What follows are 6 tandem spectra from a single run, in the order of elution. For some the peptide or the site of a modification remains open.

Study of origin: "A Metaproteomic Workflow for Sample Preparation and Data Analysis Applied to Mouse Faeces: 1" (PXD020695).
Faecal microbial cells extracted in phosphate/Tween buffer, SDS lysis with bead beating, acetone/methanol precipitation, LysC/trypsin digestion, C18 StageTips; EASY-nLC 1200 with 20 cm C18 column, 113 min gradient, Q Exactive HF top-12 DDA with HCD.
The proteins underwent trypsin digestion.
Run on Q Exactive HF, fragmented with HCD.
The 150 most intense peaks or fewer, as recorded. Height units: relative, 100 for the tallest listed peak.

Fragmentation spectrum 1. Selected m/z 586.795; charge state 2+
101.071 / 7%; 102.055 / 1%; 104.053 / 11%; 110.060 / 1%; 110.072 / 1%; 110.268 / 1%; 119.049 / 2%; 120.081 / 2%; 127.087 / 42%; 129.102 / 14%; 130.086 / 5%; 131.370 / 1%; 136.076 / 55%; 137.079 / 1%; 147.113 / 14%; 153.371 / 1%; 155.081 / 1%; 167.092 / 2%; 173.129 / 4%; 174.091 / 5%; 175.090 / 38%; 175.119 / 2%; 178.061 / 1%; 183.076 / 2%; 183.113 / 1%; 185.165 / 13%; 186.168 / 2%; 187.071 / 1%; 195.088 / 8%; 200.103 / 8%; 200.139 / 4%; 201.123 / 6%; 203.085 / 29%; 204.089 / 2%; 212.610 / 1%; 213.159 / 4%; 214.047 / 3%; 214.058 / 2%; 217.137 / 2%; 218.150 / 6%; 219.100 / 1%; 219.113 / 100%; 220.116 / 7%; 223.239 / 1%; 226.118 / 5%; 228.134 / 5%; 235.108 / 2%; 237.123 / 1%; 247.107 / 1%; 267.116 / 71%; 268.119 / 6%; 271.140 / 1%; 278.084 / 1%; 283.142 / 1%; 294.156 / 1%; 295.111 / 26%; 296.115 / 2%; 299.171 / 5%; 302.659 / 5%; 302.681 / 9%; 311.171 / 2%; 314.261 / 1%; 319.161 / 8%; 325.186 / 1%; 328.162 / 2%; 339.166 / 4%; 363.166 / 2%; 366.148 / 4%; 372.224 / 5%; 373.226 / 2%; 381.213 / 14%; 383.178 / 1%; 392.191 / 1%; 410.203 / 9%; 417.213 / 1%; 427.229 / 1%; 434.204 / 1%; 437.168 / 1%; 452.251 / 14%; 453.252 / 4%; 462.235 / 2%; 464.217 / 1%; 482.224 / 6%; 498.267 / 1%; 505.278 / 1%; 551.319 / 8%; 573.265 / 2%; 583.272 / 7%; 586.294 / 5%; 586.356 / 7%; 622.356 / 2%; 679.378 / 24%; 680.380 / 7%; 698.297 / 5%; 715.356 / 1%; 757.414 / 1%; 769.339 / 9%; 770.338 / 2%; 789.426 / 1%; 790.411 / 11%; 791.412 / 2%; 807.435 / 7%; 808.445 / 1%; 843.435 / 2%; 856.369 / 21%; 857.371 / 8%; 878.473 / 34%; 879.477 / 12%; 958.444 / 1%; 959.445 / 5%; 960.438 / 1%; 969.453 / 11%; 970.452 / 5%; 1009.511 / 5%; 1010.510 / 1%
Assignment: YMAQGAVAYAK, probability 0.75
Neutral mass: 1171.575 Da
Annotation:
101.071,Imm-Q
104.053,Imm-M
129.102,y1-18
130.086,y1-17
136.076,Imm-Y
137.079,Imm-Y iso1
147.113,y1
175.090,internal MA-28
200.103,internal AQ
200.139,y2-18
201.123,y2-17
203.085,internal MA
204.089,internal MA iso1
218.150,y2
228.134,internal GAV
235.108,internal AY
267.116,a2
268.119,a2 iso1
295.111,b2
296.115,b2 iso1
299.171,internal GAVA
328.162,internal AQGA
366.148,b3
381.213,y3
452.251,y4
453.252,y4 iso1
551.319,y5
622.356,y6
679.378,y7
680.380,y7 iso1
790.411,y8-17
791.412,y8-17 iso1
807.435,y8
808.445,y8 iso1
878.473,y9
879.477,y9 iso1
1009.511,y10
1010.510,y10 iso1

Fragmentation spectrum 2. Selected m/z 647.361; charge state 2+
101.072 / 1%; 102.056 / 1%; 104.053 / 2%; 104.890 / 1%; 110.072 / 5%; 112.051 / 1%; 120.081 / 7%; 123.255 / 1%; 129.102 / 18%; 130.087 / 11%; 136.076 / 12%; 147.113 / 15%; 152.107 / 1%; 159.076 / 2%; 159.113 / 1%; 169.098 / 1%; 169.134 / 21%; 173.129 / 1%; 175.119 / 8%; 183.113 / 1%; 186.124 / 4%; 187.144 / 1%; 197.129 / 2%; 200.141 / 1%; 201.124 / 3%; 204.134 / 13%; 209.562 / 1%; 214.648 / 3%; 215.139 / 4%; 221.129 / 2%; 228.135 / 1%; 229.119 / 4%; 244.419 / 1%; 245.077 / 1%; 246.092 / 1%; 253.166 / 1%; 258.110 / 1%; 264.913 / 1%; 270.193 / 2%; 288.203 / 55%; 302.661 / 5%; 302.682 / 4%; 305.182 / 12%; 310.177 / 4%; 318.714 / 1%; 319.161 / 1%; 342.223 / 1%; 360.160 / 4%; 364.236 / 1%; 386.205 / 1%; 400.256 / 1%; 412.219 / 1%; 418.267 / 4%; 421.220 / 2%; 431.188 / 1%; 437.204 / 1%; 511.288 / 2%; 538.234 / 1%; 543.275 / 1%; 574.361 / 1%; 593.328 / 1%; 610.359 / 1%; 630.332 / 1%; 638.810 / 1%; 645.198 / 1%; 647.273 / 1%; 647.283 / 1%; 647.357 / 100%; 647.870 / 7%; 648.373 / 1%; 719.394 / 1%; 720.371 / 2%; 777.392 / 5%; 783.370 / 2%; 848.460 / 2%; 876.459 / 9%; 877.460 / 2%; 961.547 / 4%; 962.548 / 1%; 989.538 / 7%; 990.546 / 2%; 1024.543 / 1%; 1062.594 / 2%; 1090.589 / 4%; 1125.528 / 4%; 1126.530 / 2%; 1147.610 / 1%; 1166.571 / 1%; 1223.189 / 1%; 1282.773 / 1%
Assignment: IRGSYE[Methyl]GVLTGK, probability 0.85
Mods: methylation on E6
Formula: C57H96N16O18
Neutral mass: 1292.707 Da
Stretches of unproven order: I1-R2, G3-E6
Annotation:
129.102,y1-18
130.087,y1-17
136.076,Imm-Y
147.113,y1
186.124,y2-18
204.134,y2
253.166,b2-17
270.193,b2
305.182,y3
400.256,y4-18
418.267,y4
574.361,y6
720.371,b6
777.392,b7
848.460,a8
876.459,b8
877.460,b8 iso1
961.547,a9
962.548,a9 iso1
989.538,b9
990.546,b9 iso1
1062.594,a10
1090.589,b10
1147.610,b11

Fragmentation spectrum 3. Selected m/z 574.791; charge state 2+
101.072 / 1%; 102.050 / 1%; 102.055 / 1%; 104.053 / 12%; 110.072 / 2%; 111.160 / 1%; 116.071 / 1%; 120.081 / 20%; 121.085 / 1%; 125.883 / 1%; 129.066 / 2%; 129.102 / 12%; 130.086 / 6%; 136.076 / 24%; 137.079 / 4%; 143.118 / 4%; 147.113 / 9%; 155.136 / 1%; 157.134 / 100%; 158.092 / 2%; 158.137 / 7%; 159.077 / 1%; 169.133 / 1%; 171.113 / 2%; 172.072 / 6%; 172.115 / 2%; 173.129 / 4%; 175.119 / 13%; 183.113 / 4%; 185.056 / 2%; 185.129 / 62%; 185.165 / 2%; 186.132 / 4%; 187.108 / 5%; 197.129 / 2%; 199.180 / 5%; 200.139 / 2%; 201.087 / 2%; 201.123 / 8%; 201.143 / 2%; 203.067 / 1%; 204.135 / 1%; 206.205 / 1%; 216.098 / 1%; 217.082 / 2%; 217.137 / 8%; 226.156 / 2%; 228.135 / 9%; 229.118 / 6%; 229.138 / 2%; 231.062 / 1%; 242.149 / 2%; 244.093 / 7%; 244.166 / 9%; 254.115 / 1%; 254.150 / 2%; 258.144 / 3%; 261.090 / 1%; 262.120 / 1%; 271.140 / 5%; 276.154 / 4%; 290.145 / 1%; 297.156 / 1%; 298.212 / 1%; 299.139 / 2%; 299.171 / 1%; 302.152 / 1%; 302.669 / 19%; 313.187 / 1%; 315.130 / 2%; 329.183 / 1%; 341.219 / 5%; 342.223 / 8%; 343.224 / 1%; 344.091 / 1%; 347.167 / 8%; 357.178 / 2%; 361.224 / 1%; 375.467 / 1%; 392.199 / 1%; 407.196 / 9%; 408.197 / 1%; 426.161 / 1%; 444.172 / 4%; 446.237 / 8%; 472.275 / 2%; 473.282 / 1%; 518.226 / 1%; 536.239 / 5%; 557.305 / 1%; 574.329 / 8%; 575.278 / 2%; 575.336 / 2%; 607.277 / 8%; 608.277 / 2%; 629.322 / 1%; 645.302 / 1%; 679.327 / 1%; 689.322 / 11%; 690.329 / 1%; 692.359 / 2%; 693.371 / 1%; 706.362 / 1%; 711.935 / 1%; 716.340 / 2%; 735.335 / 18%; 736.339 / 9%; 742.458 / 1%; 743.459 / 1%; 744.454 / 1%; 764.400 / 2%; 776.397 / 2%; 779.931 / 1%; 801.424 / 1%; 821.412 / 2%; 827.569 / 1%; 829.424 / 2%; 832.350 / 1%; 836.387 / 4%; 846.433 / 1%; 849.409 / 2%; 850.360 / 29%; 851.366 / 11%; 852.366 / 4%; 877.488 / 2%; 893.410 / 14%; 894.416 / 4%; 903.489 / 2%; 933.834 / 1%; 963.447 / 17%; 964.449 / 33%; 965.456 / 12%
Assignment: ALIDGAAEMEK with an M+1 precursor, probability 0.99
Mods: none
Formula: C48H82N12O18S
Neutral mass: 1147.567 Da (M+1 peak)
Stretches of unproven order: A1-L2, G5-A6
Annotation:
101.072,internal GA-28
102.055,Imm-E
104.053,Imm-M
129.066,internal GA
129.102,y1-18
130.086,y1-17
147.113,y1
157.134,a2
158.137,a2 iso1
185.129,b2
186.132,b2 iso1
201.087,internal AE
201.123,internal ID-28
229.118,internal ID
244.093,internal DGA
258.144,y2-18
261.090,internal EM
276.154,y2
298.212,b3
315.130,internal DGAA
357.178,internal IDGA
407.196,y3
408.197,y3 iso1
518.226,y4-18
536.239,y4
607.277,y5
608.277,y5 iso1
735.335,y7
736.339,y7 iso1
832.350,y8-18
850.360,y8
851.366,y8 iso1
852.366,y8 iso2
963.447,y9
964.449,y9 iso1
965.456,y9 iso2

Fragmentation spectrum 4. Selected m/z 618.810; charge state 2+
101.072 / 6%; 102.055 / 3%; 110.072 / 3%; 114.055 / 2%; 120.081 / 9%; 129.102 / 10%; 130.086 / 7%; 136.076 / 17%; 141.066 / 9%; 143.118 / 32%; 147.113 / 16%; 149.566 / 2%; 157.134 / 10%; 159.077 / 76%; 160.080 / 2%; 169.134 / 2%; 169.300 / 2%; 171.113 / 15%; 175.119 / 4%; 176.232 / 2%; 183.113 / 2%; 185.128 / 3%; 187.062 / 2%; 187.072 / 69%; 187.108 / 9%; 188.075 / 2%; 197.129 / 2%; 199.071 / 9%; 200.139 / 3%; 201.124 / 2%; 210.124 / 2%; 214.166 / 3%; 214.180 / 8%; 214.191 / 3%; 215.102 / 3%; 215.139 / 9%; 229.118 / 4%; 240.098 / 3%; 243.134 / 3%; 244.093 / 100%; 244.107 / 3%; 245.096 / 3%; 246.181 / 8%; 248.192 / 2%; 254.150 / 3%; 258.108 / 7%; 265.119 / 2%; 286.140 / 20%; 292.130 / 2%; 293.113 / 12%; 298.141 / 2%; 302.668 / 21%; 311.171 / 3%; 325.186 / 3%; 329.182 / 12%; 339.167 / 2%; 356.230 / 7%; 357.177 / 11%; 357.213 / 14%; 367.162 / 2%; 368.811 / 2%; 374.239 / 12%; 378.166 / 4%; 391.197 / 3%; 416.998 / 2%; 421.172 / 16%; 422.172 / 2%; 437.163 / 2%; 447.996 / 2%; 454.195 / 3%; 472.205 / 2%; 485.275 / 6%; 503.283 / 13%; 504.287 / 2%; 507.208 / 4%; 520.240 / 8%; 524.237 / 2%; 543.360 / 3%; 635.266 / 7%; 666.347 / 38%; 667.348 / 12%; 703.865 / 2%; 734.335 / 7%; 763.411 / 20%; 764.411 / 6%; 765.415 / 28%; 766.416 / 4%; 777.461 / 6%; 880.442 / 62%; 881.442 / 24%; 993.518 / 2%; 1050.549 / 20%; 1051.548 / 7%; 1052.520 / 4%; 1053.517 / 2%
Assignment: not identified
Neutral mass: 1235.605 Da

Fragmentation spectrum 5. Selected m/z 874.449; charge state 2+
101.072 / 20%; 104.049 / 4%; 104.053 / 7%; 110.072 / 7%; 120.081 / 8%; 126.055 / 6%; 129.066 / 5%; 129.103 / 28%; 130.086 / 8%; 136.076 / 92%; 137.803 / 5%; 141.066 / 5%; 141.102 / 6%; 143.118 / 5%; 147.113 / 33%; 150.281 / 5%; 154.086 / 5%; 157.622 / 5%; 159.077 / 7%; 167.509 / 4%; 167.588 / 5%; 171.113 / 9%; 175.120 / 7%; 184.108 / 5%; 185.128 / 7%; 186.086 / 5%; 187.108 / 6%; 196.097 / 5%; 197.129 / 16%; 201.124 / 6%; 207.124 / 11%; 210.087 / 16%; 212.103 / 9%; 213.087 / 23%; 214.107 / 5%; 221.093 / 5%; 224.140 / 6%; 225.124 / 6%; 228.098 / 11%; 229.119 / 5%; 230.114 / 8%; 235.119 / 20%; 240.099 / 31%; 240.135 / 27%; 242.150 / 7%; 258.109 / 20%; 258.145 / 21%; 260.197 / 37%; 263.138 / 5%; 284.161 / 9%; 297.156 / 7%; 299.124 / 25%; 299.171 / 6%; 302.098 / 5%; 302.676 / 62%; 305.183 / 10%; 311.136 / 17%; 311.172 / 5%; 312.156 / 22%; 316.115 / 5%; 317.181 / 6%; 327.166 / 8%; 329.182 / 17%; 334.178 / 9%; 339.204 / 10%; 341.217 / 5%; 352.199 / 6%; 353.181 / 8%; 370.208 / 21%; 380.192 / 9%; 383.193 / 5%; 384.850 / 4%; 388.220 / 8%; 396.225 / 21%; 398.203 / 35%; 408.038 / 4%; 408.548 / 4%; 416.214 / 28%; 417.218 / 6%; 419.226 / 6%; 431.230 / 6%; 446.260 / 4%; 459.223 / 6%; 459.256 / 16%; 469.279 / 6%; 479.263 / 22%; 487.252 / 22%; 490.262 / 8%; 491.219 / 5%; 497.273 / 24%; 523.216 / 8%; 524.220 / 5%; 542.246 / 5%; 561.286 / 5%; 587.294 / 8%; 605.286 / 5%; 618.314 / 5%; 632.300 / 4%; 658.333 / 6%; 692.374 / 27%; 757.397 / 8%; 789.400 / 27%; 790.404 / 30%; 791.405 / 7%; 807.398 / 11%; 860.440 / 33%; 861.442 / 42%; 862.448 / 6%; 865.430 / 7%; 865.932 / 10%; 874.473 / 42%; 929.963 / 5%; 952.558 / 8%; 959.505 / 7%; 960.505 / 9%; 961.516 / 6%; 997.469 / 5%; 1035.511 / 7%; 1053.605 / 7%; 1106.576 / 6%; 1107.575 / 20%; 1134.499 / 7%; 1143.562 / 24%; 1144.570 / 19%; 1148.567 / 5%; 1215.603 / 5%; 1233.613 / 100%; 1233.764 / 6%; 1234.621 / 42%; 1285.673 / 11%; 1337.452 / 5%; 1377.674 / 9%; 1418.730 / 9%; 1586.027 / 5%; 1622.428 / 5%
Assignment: QLQPHPWDALDADLK with an M+1 precursor, probability 0.99
Mods: none
Formula: C79H119N21O24
Neutral mass: 1746.883 Da (M+1 peak)
Stretches of unproven order: Q1-L2, P4-H5, P6-W7, D8-L10, A12-D13
Annotation:
101.072,a1
110.072,Imm-H
129.103,y1-18
130.086,y1-17
147.113,y1
224.140,b2-18
225.124,b2-17
242.150,b2
260.197,y2
352.199,b3-18
353.181,b3-17
370.208,b3
446.260,y4
561.286,y5
587.294,b5-17
632.300,y11-17^2
860.440,y8
861.442,y8 iso1
862.448,y8 iso2
865.430,parent-17^2
865.932,parent-17^2 iso1
1143.562,y10
1144.570,y10 iso1
1377.674,y12

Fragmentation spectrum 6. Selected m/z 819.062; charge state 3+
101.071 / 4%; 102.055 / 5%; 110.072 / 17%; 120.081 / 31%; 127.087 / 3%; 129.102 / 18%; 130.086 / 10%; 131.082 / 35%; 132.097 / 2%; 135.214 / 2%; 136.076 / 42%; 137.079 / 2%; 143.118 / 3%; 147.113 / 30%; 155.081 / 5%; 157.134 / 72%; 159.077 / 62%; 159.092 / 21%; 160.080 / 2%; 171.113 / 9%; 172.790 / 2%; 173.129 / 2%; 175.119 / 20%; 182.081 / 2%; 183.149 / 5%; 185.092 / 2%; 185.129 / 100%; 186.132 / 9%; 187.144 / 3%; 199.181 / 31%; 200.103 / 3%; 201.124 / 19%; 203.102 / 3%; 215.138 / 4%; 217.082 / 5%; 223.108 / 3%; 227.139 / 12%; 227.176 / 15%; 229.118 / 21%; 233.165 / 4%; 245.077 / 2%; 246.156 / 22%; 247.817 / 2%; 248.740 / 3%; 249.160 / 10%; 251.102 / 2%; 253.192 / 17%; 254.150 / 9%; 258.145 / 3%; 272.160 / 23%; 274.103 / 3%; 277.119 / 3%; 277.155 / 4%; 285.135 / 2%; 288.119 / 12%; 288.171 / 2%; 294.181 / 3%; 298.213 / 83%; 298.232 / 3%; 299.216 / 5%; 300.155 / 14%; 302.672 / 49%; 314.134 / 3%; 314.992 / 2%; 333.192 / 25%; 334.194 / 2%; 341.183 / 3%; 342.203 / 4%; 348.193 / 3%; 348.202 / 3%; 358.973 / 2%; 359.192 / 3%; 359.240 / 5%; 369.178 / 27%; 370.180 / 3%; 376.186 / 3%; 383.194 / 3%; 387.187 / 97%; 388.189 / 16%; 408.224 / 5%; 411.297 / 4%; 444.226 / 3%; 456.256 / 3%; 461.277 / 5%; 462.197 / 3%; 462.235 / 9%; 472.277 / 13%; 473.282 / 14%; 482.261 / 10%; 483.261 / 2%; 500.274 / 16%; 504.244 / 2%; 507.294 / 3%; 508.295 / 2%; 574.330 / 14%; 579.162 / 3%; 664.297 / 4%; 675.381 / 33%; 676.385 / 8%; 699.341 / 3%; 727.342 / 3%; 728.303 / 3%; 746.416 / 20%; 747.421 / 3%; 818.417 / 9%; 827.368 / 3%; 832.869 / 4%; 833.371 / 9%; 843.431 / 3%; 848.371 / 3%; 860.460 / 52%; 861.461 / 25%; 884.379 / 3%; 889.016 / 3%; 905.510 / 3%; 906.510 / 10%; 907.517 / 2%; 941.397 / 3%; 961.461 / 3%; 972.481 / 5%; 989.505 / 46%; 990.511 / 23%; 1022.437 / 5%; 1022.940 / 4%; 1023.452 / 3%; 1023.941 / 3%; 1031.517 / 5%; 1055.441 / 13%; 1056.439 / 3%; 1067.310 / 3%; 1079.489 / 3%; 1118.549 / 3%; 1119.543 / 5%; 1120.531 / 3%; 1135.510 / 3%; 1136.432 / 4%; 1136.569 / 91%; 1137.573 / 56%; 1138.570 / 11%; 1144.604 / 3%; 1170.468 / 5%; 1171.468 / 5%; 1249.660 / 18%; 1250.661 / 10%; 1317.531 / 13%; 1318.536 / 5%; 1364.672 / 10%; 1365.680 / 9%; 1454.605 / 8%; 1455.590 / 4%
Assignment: ALLLYSEPIHFDGNGYSDEWK with an M+1 precursor, probability 0.99
Mods: none
Formula: C114H160N26O35
Neutral mass: 2454.164 Da (M+1 peak)
Stretches of unproven order: A1-L2, Y5-E7, P8-I9, G13-N14, S17-D18
Annotation:
102.055,Imm-E
110.072,Imm-H
120.081,Imm-F
129.102,y1-18
130.086,y1-17
136.076,Imm-Y
137.079,Imm-Y iso1
147.113,y1
157.134,a2
159.092,Imm-W
185.129,b2
186.132,b2 iso1
223.108,y3-17^2
298.213,b3
299.216,b3 iso1
314.134,internal SEP
333.192,y2
334.194,y2 iso1
348.202,internal PIH
411.297,b4
444.226,y3-18
462.235,y3
664.297,y5
827.368,y6
832.869,y14^2
833.371,y14^2 iso1
884.379,y7
1022.437,y17^2
1022.940,y17^2 iso1
1055.441,y9
1056.439,y9 iso1
1135.510,y19^2
1170.468,y10
1171.468,y10 iso1
1317.531,y11
1318.536,y11 iso1
1454.605,y12